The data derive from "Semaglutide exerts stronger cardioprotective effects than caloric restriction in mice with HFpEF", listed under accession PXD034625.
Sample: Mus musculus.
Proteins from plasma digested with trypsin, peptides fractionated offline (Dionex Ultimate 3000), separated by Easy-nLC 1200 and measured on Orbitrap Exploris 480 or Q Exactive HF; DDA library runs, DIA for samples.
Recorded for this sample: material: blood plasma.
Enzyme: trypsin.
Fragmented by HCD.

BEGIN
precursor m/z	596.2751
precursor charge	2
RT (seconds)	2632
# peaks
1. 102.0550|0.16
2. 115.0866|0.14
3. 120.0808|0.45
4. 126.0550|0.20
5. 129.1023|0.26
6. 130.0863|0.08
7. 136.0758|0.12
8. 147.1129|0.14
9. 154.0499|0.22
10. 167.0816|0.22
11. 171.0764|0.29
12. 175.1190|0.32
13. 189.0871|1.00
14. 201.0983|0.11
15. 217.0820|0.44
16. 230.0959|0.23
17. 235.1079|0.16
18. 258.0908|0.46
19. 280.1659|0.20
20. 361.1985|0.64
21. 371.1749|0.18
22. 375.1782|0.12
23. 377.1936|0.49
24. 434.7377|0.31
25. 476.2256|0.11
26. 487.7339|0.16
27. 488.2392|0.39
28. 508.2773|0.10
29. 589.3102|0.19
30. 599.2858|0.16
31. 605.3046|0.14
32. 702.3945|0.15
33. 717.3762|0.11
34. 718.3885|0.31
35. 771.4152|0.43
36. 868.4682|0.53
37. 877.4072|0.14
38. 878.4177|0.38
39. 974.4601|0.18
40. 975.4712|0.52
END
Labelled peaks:
- y1 +R, 175.12
- y2 +W(ox), 377.19
- y4 +LD, 605.30
- y5 +L, 718.39
- y6 +C(cam), 878.42
- y7 +P, 975.47
- y7(2+), 488.24
- b2 +SE, 217.08
- a2, 189.09
- PC(cam)L internal, 371.17
- PC(cam)LLD internal, 599.29
- imm E, 102.06
Assignment: SEPC(cam)LLDW(ox)R
Probability: 25%
Other contenders: SEP(ox)C(cam)LLDWR, 5%
Precursor neutral mass: 1190.536 Da